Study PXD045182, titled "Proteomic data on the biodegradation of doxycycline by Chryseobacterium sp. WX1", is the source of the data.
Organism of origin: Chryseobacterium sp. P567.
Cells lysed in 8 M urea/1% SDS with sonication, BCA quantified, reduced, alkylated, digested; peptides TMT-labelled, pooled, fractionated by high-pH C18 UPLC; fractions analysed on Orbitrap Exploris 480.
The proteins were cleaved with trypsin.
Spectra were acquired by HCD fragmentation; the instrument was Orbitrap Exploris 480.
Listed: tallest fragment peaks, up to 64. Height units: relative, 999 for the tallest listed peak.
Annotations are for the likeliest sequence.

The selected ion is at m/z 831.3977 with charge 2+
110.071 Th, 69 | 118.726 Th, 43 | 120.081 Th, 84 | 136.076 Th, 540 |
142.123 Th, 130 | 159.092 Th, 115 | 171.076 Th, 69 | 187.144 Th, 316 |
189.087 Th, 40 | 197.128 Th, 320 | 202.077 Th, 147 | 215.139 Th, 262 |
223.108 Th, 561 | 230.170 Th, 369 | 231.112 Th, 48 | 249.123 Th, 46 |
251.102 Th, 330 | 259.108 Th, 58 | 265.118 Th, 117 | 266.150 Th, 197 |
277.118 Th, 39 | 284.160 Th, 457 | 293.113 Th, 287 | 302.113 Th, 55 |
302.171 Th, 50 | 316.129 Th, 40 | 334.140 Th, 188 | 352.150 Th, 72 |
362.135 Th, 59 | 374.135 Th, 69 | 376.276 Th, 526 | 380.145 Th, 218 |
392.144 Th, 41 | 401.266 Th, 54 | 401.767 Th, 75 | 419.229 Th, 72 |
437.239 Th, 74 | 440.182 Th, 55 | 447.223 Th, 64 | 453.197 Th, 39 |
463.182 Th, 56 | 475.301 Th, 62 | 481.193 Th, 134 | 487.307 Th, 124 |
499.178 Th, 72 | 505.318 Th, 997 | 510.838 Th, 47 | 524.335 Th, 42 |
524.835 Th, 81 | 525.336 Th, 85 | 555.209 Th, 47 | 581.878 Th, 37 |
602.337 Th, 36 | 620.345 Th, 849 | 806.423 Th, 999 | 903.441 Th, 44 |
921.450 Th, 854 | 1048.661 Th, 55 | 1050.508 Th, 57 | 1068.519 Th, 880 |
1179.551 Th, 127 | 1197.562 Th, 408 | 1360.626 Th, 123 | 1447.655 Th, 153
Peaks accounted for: 376.276 is y1 +K[TMT6plex]; 505.318 is y2 +E; 620.345 is y3 +D; 806.423 is y4 +W; 921.450 is y5 +D; 1068.519 is y6 +F; 1197.562 is y7 +E; 1360.626 is y8 +Y; 1447.655 is y9 +S; 215.139 is b2 +IT; 302.171 is b3 +S; 487.307 is y2-18; 602.337 is y3-18; 903.441 is y5-18; 1050.508 is y6-18; 1179.551 is y7-18; 197.128 is b2-18; 284.160 is b3-18; 447.223 is b4-18; 187.144 is a2; 171.076 is int(TS-18); 189.087 is int(TS); 223.108 is int(SY-28); 249.123 is int(EF-28); 251.102 is int(SY); 259.108 is int(EF-18); 265.118 is int(YE-28); 277.118 is int(EF); 293.113 is int(YE); 302.113 is int(DW); 334.140 is int(TSY-18); 352.150 is int(TSY); 362.135 is int(SYE-18); 374.135 is int(EFD-18); 380.145 is int(SYE); 392.144 is int(EFD); 440.182 is int(YEF); 481.193 is int(TSYE); 555.209 is int(YEFD); 120.081 is immonium F; 136.076 is immonium Y; 159.092 is immonium W; 230.170 is cleaved tag
ID: ITSYEFDWDEK[TMT6plex] 99%
Mods: a TMT 6/10/11-plex tag on K11 | Chemical formula: C74[13C]4H109N14[15N]O25 | Theoretical neutral mass: 1660.7824 Da | Precursor error: -0.9 ppm | From protein: S9 family peptidase (EU348_11230, A0A411DMX8) | Precursor neutral mass: 1660.781 Da